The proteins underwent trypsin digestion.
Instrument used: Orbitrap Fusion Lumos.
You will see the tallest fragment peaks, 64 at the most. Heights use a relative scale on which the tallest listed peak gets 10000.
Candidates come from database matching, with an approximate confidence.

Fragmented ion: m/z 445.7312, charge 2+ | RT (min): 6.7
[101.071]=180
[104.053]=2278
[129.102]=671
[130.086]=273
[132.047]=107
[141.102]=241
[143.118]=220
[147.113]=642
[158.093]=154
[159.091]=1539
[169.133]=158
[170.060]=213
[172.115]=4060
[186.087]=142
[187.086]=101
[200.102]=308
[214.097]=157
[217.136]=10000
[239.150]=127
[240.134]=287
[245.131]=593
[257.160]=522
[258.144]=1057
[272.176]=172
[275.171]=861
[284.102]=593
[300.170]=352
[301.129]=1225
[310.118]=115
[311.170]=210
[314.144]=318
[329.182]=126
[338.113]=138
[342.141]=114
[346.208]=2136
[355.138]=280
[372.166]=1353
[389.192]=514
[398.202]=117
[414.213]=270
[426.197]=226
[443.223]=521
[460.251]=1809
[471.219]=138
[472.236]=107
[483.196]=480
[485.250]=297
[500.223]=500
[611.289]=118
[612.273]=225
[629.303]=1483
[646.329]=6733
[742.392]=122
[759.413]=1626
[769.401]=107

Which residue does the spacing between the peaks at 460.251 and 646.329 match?
The spacing comes out at 186.078. That corresponds to tryptophan (W), residue mass 186.079.

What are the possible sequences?
1. MIWNAQK - secure, 99%

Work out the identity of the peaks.
imm. Q (101.071), imm. M (104.053), y1-H2O (129.102), y1-NH3 (130.086), y1 (147.113), internal NA-CO (158.093), imm. W (159.091), internal NA (186.087), internal AQ (200.102), a2 (217.136), b2 (245.131), y2-H2O (257.160), y2-NH3 (258.144), internal IW-CO (272.176), y2 (275.171), internal IW (300.170), internal WN (301.129), internal NAQ (314.144), y3-NH3 (329.182), y3 (346.208), internal WNA (372.166), internal IWN (414.213), y4-NH3 (443.223), y4 (460.251), internal IWNA (485.250), internal WNAQ (500.223), y5-NH3 (629.303), y5 (646.329), y6-NH3 (742.392), y6 (759.413)

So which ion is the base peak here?
m/z 217.136 is labelled a2, which refers to the first 2 residues (MI), charge 1+, minus CO.